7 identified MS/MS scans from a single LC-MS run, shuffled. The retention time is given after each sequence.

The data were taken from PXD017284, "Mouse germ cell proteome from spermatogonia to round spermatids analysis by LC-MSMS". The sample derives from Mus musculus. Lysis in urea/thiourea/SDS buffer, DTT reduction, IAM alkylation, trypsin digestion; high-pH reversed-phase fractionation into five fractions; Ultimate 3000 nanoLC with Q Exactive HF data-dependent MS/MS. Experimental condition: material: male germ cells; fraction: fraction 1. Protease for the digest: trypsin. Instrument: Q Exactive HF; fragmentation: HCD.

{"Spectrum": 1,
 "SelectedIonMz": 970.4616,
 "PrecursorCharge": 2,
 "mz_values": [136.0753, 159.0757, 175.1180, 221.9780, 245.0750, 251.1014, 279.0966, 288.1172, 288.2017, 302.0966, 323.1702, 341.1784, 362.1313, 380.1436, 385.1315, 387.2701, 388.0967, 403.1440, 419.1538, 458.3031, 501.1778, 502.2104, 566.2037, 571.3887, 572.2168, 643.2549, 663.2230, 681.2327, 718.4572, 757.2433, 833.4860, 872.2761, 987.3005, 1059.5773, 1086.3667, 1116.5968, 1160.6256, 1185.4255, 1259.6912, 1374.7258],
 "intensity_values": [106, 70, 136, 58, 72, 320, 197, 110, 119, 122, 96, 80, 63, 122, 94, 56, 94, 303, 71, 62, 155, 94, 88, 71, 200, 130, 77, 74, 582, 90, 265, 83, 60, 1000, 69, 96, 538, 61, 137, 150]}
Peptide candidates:
- DYTGEDVTPEN(deam)FLAVLR (very strong, 99%)
Peak annotations: 136.0753 [Y immonium], 159.0757 [TG internal], 175.1180 [y1], 245.0750 [ED internal], 251.1014 [a2], 279.0966 [b2], 288.1172 [TGE internal], 288.2017 [y2], 302.0966 [GED internal], 362.1313 [b3-18], 380.1436 [b3], 387.2701 [y3], 403.1440 [TGED internal], 419.1538 [b4-18], 458.3031 [y4], 566.2037 [b5], 571.3887 [y5], 663.2230 [b6-18], 681.2327 [b6], 718.4572 [y6], 833.4860 [y7], 1059.5773 [y9], 1160.6256 [y10], 1259.6912 [y11], 1374.7258 [y12]
RT: 82.8 min

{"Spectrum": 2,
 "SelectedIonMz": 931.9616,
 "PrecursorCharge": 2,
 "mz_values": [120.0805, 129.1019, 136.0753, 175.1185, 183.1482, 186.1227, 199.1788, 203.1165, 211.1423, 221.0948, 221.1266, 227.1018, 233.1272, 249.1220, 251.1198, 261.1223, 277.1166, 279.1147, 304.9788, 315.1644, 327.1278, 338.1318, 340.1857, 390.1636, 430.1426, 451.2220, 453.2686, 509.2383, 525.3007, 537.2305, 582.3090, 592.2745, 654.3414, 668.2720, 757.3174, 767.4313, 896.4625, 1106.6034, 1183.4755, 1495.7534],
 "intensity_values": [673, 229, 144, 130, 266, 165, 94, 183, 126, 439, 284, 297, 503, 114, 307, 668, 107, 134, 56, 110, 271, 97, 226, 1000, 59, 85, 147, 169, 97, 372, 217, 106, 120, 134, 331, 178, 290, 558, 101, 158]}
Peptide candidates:
- GKEPELLEPIPYEFMA (very strong, 98%)
Peak annotations: 120.0805 [F immonium], 136.0753 [Y immonium], 186.1227 [b2], 221.0948 [y2], 315.1644 [b3], 340.1857 [PEL internal], 390.1636 [PYE internal], 453.2686 [PELL internal], 537.2305 [PYEF internal], 582.3090 [PELLE internal], 654.3414 [b6], 668.2720 [PYEFM internal], 757.3174 [y6], 767.4313 [b7], 896.4625 [b8], 1106.6034 [b10], 1495.7534 [b13]
RT: 82.4 min

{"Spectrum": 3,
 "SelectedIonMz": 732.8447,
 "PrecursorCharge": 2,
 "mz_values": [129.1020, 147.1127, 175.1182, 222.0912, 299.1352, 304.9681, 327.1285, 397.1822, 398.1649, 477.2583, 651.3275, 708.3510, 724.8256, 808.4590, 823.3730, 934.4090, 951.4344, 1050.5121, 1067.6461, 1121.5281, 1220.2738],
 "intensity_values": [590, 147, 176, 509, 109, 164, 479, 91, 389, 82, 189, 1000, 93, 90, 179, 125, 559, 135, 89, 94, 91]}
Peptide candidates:
- QGSAAVQN(deam)GPAGHNR (very strong, 99%)
Peak annotations: 175.1182 [y1], 327.1285 [b4-17], 397.1822 [b5-18], 398.1649 [b5-17], 651.3275 [y6], 708.3510 [y7], 823.3730 [y8], 934.4090 [y9-17], 951.4344 [y9], 1050.5121 [y10], 1121.5281 [y11]
RT: 13.3 min

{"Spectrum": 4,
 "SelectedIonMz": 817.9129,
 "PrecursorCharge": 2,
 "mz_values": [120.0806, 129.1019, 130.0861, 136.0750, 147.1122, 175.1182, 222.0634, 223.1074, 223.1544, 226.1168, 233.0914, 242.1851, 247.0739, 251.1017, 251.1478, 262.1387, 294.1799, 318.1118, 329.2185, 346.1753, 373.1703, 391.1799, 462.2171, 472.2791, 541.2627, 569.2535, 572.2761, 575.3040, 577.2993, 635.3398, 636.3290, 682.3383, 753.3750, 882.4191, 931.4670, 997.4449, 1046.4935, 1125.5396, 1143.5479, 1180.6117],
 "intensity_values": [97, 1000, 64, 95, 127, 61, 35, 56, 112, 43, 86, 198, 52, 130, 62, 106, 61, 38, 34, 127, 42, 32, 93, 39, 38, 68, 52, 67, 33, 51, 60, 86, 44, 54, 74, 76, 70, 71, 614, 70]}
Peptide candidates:
- YSLKPN(deam)DQILAEDK (very strong, 99%)
Peak annotations: 129.1019 [y1-18], 130.0861 [y1-17], 136.0750 [Y immonium], 147.1122 [y1], 223.1074 [a2], 233.0914 [b2-18], 242.1851 [LK internal], 251.1017 [b2], 262.1387 [y2], 329.2185 [SLK internal], 346.1753 [b3-18], 373.1703 [y3-18], 391.1799 [y3], 462.2171 [y4], 569.2535 [PN(deam)DQI internal], 572.2761 [y10(2+)], 575.3040 [y5], 636.3290 [y11(2+)], 682.3383 [PN(deam)DQIL internal], 931.4670 [y8], 1046.4935 [y9], 1125.5396 [y10-18], 1143.5479 [y10]
RT: 46.5 min

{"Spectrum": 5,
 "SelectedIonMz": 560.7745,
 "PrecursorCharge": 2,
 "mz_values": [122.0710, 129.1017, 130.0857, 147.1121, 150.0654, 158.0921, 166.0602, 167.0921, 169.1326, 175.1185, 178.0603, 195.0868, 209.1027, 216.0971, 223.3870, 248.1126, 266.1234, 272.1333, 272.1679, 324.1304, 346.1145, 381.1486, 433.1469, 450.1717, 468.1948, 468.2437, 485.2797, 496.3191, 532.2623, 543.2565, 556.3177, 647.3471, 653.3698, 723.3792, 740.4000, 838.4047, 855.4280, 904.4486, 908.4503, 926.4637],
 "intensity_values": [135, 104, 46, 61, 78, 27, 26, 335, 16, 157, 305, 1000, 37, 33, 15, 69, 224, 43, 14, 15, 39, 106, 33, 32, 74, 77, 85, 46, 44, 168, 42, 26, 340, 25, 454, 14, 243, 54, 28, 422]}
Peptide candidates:
- GHADSPAPVNR (very strong, 99%)
Peak annotations: 158.0921 [y1-17], 167.0921 [a2], 175.1185 [y1], 195.0868 [b2], 209.1027 [HA internal], 248.1126 [b3-18], 266.1234 [b3], 272.1333 [y2-17], 324.1304 [HAD internal], 381.1486 [b4], 450.1717 [b5-18], 485.2797 [y4], 532.2623 [y10(2+)], 556.3177 [y5], 653.3698 [y6], 723.3792 [y7-17], 740.4000 [y7], 838.4047 [y8-17], 855.4280 [y8], 908.4503 [y9-18], 926.4637 [y9]
RT: 13.5 min

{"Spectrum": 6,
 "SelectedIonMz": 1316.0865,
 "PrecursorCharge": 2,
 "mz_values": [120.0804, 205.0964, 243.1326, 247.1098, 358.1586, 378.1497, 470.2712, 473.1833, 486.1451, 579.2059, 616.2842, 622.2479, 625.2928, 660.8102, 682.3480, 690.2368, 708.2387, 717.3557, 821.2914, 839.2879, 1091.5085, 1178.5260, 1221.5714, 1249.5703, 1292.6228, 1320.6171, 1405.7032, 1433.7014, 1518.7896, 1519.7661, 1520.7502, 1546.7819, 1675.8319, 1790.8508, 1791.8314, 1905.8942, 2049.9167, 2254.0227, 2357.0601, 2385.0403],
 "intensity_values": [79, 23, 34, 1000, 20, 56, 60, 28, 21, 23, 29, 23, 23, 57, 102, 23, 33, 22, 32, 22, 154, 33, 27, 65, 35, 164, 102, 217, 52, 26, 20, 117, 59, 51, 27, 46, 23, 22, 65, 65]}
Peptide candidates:
- AELRPDFFDSAAIIEDDSGFGMPM (very strong, 99%)
Peak annotations: 120.0804 [F immonium], 205.0964 [GF internal], 243.1326 [EL internal], 247.1098 [y2], 358.1586 [IED internal], 378.1497 [y3], 470.2712 [b4], 473.1833 [IEDD internal], 622.2479 [PDFFD internal], 660.8102 [b12(2+)], 682.3480 [b6], 717.3557 [b13(2+)], 1091.5085 [b9], 1249.5703 [b11], 1292.6228 [a12], 1320.6171 [b12], 1405.7032 [a13], 1433.7014 [b13], 1518.7896 [a14], 1546.7819 [b14], 1675.8319 [b15], 1790.8508 [b16], 1905.8942 [b17], 2049.9167 [b19], 2254.0227 [b21], 2357.0601 [a22], 2385.0403 [b22]
RT: 86.2 min

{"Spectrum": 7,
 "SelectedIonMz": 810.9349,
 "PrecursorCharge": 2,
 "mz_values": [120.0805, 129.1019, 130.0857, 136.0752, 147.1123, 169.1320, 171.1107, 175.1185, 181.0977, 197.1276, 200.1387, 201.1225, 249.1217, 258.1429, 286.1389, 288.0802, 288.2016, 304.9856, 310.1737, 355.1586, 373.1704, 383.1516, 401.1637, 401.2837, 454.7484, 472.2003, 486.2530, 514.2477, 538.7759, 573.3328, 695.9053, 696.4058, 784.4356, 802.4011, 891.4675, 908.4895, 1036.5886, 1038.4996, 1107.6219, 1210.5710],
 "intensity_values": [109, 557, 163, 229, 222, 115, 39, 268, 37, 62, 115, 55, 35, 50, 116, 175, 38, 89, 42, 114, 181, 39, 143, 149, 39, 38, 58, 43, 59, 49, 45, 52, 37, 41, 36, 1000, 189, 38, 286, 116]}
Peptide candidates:
- DN(deam)GLLAKPTHGDIIR (strong, 95%)
Peak annotations: 171.1107 [GL internal], 175.1185 [y1], 200.1387 [AK internal], 286.1389 [N(deam)GL internal], 288.0802 [b3], 288.2016 [y2], 373.1704 [a4], 383.1516 [b4-18], 401.1637 [b4], 401.2837 [y3], 454.7484 [y8(2+)], 486.2530 [a5], 514.2477 [b5], 573.3328 [y5], 695.9053 [y13(2+)], 696.4058 [y13(2+)+i], 891.4675 [y8-17], 908.4895 [y8], 1036.5886 [y9], 1107.6219 [y10]
RT: 41.1 min